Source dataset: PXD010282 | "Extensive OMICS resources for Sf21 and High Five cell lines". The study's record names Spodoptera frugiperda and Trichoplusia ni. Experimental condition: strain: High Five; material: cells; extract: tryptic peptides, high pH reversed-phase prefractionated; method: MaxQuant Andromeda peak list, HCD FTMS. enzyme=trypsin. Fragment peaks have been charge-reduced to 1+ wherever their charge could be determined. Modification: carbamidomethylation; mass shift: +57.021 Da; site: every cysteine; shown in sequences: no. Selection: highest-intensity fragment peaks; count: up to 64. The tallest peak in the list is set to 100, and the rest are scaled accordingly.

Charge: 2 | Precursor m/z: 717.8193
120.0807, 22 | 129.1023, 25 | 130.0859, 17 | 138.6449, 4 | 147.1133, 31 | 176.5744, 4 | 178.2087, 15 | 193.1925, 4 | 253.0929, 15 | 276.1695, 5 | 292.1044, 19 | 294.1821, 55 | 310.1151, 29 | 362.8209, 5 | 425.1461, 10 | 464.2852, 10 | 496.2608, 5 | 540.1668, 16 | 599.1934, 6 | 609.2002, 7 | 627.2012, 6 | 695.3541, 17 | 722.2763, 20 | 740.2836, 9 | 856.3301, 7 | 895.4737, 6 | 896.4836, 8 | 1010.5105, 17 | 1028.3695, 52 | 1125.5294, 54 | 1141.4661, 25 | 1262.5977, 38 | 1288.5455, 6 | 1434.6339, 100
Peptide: GDHDDSICAGIFK (99%)
Chemical formula: C60H91N17O22S
Monoisotopic mass: 1433.6245 Da
Error: -0.3 ppm
Intensity explained: 91%
Backbone bonds with an ion: 10 of 12
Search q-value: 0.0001
Protein: TP53-regulated inhibitor of apoptosis 1-like (LOC113498522, A0A7E5W1F7)
Location: 30-42
Order taken from the database: G1-D2, C8-A9
Fragment matches: 147.1133 y1, 294.1821 y2, 464.2852 y4, 695.3541 y6, 895.4737 y8, 1010.5105 y9, 1125.5294 y10, 1262.5977 y11, 310.1151 b3, 425.1461 b4, 540.1668 b5, 627.2012 b6, 740.2836 b7, 1028.3695 b10, 1141.4661 b11, 1288.5455 b12, 129.1023 y1-H2O, 130.0859 y1-NH3, 276.1695 y2-H2O, 292.1044 b3-H2O, 609.2002 b6-H2O, 722.2763 b7-H2O, 1434.6339 precursor, 253.0929 internal DH, 120.0807 imm(F)